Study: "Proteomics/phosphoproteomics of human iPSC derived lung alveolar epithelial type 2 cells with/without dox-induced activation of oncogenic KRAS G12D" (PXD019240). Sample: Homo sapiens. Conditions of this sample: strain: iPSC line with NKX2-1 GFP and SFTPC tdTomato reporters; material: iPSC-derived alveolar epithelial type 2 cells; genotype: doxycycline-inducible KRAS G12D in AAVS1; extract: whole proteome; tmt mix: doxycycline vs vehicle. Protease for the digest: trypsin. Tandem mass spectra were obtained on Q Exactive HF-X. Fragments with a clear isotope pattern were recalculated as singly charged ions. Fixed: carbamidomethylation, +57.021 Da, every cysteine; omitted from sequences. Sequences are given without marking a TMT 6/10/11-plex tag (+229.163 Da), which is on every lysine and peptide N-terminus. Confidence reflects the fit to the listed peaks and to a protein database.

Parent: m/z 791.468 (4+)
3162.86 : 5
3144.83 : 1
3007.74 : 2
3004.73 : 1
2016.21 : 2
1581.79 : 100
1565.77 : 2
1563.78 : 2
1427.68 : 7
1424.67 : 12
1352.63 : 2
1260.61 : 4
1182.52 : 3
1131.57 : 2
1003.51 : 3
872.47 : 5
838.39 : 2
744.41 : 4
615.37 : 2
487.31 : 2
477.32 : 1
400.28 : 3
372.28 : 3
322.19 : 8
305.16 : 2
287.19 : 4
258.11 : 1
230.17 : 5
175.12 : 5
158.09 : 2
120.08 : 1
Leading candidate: ITGKNQVTATKADGGTQVIDTK (prob. 0.60); else anything else (prob. 0.40)
Neutral mass: 3161.843 Da
Explained peaks: intact tag 230.17, y_2 477.32, b_13 2016.21, precursor 3162.86